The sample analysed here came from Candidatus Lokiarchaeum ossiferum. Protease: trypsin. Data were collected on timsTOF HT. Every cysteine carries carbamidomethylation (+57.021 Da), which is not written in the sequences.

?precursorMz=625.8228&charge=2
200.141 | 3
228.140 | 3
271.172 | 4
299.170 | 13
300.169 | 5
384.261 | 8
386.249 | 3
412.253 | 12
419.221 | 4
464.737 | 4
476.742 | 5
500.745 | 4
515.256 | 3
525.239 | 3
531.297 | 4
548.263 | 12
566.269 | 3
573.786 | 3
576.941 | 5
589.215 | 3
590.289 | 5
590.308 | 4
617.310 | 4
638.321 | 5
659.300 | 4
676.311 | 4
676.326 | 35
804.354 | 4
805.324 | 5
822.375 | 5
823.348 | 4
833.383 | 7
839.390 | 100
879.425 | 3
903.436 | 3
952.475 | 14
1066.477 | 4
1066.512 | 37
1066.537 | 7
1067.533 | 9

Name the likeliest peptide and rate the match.
AINIYQENASK
Posterior probability: 0.99

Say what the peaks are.
271.172: a3; 299.170: b3; 384.261: a4; 412.253: b4; 419.221: y4; 476.742: y8++; 525.239: y9-NH3++; 548.263: y5; 590.308: y10++; 617.310: parent-NH3++; 659.300: y6-NH3; 676.326: y6; 822.375: y7-NH3; 839.390: y7; 952.475: y8; 1066.512: y9

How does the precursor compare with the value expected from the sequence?
The error is +0.6 ppm relative to the theoretical m/z of 625.8224.

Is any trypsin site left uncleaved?
No missed cleavages.

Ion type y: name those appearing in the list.
y4, y5, y6, y7, y8, y9 and y10.

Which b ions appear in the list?
b3 and b4.